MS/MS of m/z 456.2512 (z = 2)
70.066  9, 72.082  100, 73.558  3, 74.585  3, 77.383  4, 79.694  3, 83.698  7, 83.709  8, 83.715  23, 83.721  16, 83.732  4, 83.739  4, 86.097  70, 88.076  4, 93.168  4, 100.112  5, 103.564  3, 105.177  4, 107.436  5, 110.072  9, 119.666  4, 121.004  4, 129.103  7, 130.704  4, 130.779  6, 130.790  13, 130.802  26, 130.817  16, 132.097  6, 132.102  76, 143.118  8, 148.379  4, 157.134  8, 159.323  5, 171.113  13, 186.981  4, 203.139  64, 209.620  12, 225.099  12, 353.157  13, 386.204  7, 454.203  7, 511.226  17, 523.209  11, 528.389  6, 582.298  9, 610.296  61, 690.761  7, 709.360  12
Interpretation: SHQTGVVAL - near certain
PTMs: none
Chemical formula: C39H66N12O13
Theoretical neutral mass: 910.4872 Da
Precursor mass error: +0.7 ppm
Matched intensity: 66%
Backbone bonds with an ion: 7 of 8
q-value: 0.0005
From protein: Transmembrane protein 201 (TMEM201, Q5SNT2)
Position in protein: 295-303
Taxon: Homo sapiens
Matched peaks:
mz,ion
72.08,Imm-V
132.10,y1
86.10,Imm-L/I
203.14,y2
610.30,b6
511.23,b5
171.11,int VA
353.16,b3
225.10,b2
709.36,b7
110.07,Imm-H
582.30,a6
143.12,int VA-CO
386.20,int QTGV
454.20,b4

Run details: In terms of species, the sample is from Homo sapiens. Conditions of this sample: material: leukemic blasts; clinical group: acute myeloid leukemia; extract: MHC class I peptides. No digest: the peptides were measured without adding a protease. Analysis was carried out on Q Exactive HF.